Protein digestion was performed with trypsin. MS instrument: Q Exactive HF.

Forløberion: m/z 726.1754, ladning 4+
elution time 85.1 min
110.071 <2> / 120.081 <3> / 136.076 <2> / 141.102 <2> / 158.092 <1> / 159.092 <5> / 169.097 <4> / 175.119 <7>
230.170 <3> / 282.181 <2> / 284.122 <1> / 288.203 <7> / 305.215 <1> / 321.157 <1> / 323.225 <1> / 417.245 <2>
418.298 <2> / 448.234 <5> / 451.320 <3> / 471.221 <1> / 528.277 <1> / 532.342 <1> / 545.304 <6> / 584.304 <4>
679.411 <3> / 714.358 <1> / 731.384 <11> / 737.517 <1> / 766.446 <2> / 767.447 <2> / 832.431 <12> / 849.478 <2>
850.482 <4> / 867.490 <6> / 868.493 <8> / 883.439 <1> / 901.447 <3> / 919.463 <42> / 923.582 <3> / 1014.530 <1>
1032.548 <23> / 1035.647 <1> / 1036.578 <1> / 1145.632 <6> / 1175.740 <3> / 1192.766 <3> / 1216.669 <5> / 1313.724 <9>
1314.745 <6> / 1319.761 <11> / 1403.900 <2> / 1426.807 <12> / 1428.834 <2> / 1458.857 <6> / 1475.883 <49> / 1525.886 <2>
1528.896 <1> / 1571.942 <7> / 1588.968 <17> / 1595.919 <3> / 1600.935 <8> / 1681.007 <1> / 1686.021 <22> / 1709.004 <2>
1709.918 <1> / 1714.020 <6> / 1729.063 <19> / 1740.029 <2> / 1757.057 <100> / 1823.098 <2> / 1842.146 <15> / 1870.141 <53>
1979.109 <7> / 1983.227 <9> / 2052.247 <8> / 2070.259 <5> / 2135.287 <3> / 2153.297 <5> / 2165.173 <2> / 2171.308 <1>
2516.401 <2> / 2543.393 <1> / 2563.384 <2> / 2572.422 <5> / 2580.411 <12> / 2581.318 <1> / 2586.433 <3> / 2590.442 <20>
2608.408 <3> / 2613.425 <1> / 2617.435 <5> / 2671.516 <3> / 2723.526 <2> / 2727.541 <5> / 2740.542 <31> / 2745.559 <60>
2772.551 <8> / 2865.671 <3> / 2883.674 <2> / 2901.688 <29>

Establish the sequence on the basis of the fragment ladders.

Converting the precursor at m/z 726.1754 (4+) to neutral mass gives 2900.672 Da.

y-ion series, C-terminus onward, starting at 19.018 (water plus a proton):
y1 175.119: +156.101 = R
y2 288.203: +113.084 = L/I
y3 417.245: +129.042 = E
y4 545.304: +128.059 = Q
y5 731.384: +186.080 = W
y6 832.431: +101.047 = T
y7 919.463: +87.032 = S
y8 1032.548: +113.085 = L/I
y9 1145.632: +113.084 = L/I
y10 1216.669: +71.037 = A
y11 1313.724: +97.055 = P
y12 1426.807: +113.083 = L/I
y(n) 1709.918: +283.111 = an unread stretch
y(n) 1979.109: +269.191 = perhaps L/I + R (order unknown)
y(n) 2165.173: +186.064 = perhaps W, or A + D, or E + G (order unknown)
Difference between MH+ and the last y ion: 736.51 = K(+304.21) with the terminal +304.21

In the b series, reading runs from the N-terminus and begins at a proton (1.007):
b1 737.517: +736.510 = K(+304.21) with the terminal +304.21
b(n) 923.582: +186.065 = perhaps W, or A + D, or E + G (order unknown)
b(n) 1192.766: +269.184 = perhaps L/I + R (order unknown)
b(n) 1475.883: +283.117 = perhaps P + W (order unknown)
b(n) 1588.968: +113.085 = L/I
b(n) 1686.021: +97.053 = P
b(n) 1757.057: +71.036 = A
b(n) 1870.141: +113.084 = L/I
b(n) 1983.227: +113.086 = L/I
b(n) 2070.259: +87.032 = S
b(n) 2171.308: +101.049 = T

That gives [+304.2071]-K[+304.2071]<gap 186.065><gap 269.184><gap 283.117>LPALLSTWQELR; these steps do not settle the rest. Each L may be isoleucine.

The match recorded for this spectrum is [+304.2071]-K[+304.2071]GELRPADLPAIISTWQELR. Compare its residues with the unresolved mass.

GE accounts for the 186.065 gap (calc. 186.064).
LR accounts for the 269.184 gap (calc. 269.185).
PAD accounts for the 283.117 gap (calc. 283.117).
Calculated mass 2900.673 Da; observed 2900.672 Da.

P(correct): 0.99
Explained peaks:
b11: 1757.06
b12: 1870.14
b8: 1475.88
y7: 919.46
precursor: 2901.69
y8: 1032.55
b10: 1686.02
a11: 1729.06
b9: 1588.97
a12: 1842.15
y12: 1426.81
y6: 832.43
y5: 731.38
y11: 1313.72
b13: 1983.23
b14-H2O: 2052.25
y17: 1979.11
b9-NH3: 1571.94
y2: 288.20
y1: 175.12
b8-NH3: 1458.86
y4: 545.30
y9: 1145.63
Imm-W: 159.09
b15-H2O: 2153.30
y10: 1216.67
b14: 2070.26
int PA: 169.10
b5-NH3: 1175.74
b3: 923.58
y7-H2O: 901.45
b5: 1192.77
b11-NH3: 1740.03
y19: 2165.17
int PA-CO: 141.10
y3: 417.25
int LPA: 282.18
y8-H2O: 1014.53
y4-NH3: 528.28
whole tag: 305.22
b15: 2171.31
y15: 1709.92
y5-NH3: 714.36
y1-NH3: 158.09
int PAD: 284.12
b1: 737.52